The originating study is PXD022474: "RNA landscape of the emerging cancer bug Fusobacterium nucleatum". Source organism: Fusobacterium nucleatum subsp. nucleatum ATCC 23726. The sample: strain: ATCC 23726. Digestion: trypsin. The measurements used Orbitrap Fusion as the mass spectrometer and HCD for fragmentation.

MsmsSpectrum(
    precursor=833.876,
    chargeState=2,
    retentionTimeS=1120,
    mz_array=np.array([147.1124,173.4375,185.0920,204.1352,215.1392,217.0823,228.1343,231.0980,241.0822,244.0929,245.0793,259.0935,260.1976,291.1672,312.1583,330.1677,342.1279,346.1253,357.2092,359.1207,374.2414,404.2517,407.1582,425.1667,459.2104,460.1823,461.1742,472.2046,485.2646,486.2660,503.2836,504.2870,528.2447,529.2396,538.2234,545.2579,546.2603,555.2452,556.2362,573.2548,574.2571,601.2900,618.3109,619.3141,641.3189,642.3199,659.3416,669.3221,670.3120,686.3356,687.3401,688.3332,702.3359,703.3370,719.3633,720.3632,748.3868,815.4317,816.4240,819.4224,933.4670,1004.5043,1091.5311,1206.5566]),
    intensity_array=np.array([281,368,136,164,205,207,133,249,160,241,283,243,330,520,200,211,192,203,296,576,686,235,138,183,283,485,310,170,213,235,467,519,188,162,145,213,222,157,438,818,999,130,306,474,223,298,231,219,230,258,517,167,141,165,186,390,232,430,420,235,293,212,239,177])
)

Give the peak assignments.
147.1124 (y1 +K), 204.1352 (y2 +G), 291.1672 (y3 +S), 404.2517 (y4 +I), 748.3868 (y7 +NTE), 819.4224 (y8 +A), 933.4670 (y9 +N), 1004.5043 (y10 +A), 1091.5311 (y11 +S), 1206.5566 (y12 +D), 259.0935 (b2 +EE), 241.0822 (b2-H2O), 342.1279 (b3-H2O), 231.0980 (a2)

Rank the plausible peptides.
EETTDSANANTEISGK
P(correct): 99%

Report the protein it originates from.
ABC transporter, solute-binding protein (HMPREF0397_0121, D5RA86), residues 27 to 42.

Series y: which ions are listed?
y1, y2, y3, y4, y7, y8, y9, y10, y11 and y12.

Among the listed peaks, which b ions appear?
b2.

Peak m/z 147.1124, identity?
The ion observed at m/z 147.1124 is y1. It represents the last residue (K), charge 1+.